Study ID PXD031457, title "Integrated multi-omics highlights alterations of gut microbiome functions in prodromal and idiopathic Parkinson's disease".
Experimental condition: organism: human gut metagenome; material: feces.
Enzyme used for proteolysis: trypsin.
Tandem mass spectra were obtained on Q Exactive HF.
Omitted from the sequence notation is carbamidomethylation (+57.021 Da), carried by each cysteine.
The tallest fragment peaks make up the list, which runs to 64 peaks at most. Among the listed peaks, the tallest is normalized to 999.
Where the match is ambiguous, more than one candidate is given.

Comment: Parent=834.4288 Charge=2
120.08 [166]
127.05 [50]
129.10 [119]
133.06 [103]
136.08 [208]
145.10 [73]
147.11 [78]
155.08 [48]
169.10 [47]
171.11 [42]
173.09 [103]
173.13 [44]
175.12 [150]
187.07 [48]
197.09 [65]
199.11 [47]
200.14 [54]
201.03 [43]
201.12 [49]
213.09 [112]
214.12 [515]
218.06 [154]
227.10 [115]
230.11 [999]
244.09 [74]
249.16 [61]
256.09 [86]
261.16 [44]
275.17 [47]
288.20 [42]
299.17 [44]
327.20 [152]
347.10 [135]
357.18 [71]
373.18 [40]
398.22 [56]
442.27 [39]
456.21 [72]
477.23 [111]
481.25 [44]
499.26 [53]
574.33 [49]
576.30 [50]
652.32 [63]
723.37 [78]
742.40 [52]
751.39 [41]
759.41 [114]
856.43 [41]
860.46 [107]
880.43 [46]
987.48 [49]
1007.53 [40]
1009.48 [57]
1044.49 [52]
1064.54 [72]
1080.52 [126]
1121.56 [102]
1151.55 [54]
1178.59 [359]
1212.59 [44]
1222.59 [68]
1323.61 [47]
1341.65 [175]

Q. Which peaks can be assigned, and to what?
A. 175.12 (y1 +R), 288.20 (y2 +L), 574.33 (y5 +SQA), 759.41 (y7 +GQ), 860.46 (y8 +T), 1007.53 (y9 +F), 1064.54 (y10 +G), 1121.56 (y11 +G), 1178.59 (y12 +G), 1341.65 (y13 +Y), 214.12 (b2 +VN), 327.20 (b3 +L), 197.09 (b2-NH3), 120.08 (imm F), 136.08 (imm Y)

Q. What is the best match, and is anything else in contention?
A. VNLYGGGFTGQSQALR
P(correct): 99%
Alternative assignments: none

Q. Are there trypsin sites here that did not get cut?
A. It has none.

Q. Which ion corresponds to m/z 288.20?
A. Identity of m/z 288.20: y2 - the last 2 residues (LR), charge 1+.

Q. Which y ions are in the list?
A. y1, y2, y5, y7, y8, y9, y10, y11, y12 and y13.